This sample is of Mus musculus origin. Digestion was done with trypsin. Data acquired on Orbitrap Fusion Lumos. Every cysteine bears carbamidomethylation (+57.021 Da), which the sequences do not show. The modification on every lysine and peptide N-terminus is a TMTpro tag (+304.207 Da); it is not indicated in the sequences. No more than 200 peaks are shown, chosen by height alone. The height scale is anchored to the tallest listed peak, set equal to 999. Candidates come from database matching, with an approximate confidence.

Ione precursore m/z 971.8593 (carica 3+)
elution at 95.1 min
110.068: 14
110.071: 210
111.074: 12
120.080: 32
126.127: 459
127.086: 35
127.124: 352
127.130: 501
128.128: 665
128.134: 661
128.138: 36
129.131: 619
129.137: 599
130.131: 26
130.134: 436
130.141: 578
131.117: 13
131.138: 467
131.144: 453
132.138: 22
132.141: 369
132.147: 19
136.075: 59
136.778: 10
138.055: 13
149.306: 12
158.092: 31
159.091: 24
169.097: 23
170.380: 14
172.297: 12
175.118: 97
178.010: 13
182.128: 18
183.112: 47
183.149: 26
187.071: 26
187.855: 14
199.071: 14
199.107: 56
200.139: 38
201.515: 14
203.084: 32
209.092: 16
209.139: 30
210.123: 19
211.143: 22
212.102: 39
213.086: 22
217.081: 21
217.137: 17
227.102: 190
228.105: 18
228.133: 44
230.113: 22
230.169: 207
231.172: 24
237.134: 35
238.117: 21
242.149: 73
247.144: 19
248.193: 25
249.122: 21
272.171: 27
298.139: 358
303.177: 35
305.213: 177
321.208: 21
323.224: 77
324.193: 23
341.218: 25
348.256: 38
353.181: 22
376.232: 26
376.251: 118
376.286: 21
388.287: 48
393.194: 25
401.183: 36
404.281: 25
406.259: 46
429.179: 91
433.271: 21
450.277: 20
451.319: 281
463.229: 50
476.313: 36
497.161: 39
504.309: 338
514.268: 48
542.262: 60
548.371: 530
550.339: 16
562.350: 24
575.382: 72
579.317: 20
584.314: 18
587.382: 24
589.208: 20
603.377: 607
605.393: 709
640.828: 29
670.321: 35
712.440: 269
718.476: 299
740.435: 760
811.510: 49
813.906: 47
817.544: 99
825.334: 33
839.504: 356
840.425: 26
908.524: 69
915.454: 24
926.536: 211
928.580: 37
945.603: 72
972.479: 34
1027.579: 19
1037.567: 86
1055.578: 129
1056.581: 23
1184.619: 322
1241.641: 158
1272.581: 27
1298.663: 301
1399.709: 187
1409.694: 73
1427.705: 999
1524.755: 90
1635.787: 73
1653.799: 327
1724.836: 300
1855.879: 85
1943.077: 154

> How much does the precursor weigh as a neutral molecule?
2912.556 Da, the result of (m/z minus 1.00728) times 3.

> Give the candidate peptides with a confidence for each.
AQVHVSEEGGEPEAMLQVLGPK
P(correct): 0.99
Close rivals: none close

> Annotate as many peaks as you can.
451.319,y1
548.371,y2
605.393,y3
718.476,y4
817.544,y5
945.603,y6
376.251,b1
504.309,b2
603.377,b3
740.435,b4
839.504,b5
926.536,b6
1055.578,b7
1184.619,b8
1241.641,b9
1298.663,b10
1427.705,b11
1524.755,b12
1653.799,b13
1724.836,b14
1855.879,b15
587.382,y3-H2O
928.580,y6-NH3
908.524,b6-H2O
1037.567,b7-H2O
640.828,b10-H2O(2+)
1409.694,b11-H2O
1635.787,b13-H2O
348.256,a1
476.313,a2
575.382,a3
712.440,a4
811.510,a5
1027.579,a7
1399.709,a11
187.071,internal-EG
199.071,internal-SE-H2O
199.107,internal-EP-CO
200.139,internal-QV-CO
203.084,internal-AM
209.092,internal-EP-H2O
209.139,internal-VH-CO
217.081,internal-SE
227.102,internal-EP
228.133,internal-QV
237.134,internal-VH
242.149,internal-LQ
298.139,internal-PEA
341.218,internal-LQV
429.179,internal-PEAM
542.262,internal-PEAML
670.321,internal-PEAMLQ
110.071,immonium H
305.213,intact tag
126.127,reporter
127.124,reporter
127.130,reporter
128.128,reporter
128.134,reporter
128.138,reporter
129.131,reporter
129.137,reporter
130.131,reporter
130.134,reporter
130.141,reporter
131.138,reporter
131.144,reporter
132.138,reporter
132.141,reporter
132.147,reporter
111.074,immonium H 13C
228.105,internal-EP 13C
1056.581,b7 13C

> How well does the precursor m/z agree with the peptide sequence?
We calculate m/z 971.8594, so the error is -0.1 ppm.